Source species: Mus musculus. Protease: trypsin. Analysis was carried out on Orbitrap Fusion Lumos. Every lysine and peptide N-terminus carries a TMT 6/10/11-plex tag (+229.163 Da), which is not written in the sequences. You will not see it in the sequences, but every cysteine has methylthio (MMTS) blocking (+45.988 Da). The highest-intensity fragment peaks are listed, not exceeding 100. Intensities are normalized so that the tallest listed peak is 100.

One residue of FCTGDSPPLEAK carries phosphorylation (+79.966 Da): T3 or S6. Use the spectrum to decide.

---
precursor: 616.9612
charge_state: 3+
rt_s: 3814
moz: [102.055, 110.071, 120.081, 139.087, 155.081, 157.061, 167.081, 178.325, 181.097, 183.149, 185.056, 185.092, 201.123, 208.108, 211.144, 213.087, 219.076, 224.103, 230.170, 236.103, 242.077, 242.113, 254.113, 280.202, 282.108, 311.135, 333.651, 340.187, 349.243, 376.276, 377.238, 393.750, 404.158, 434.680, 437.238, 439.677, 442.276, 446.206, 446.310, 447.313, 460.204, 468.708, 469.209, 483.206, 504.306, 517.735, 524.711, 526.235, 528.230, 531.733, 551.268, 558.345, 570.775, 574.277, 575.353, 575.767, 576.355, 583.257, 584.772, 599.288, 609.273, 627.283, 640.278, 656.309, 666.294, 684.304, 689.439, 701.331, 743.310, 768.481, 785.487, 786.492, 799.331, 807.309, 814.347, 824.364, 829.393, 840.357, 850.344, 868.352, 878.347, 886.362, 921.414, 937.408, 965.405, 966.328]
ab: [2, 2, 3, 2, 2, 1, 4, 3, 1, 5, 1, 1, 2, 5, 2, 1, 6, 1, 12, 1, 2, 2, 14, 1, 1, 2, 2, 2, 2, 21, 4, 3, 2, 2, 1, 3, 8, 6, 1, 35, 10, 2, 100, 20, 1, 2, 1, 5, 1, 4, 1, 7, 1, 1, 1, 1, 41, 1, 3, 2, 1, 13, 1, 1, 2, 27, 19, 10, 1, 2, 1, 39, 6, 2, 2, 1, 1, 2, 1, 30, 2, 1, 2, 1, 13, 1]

The peptide is FCTGDS(+79.97)PPLEAK, with the modification on S6. The modification must be on S6, not on T3, to fit b3 at 627.283, b4 at 684.304 and b5 at 799.331.

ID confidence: near certain, 99%
Peak annotations: 102.055: immonium E, 120.081: immonium F, 183.149: int. PL-CO, 211.144: int. PL, 230.170: tag ion, 340.187: int. PLE, 349.243: a1, 376.276: y1, 377.238: b1, 393.750: y5++, 437.238: int. PPLE, 442.276: y6++, 447.313: y2, 526.235: b2, 558.345: y3-H2O, 576.355: y3, 599.288: a3, 609.273: b3-H2O, 627.283: b3, 656.309: a4, 666.294: b4-H2O, 684.304: b4, 689.439: y4, 768.481: y5-H2O, 786.492: y5, 799.331: b5, 868.352: b6-H3PO4, 965.405: b7-H3PO4, 966.328: b6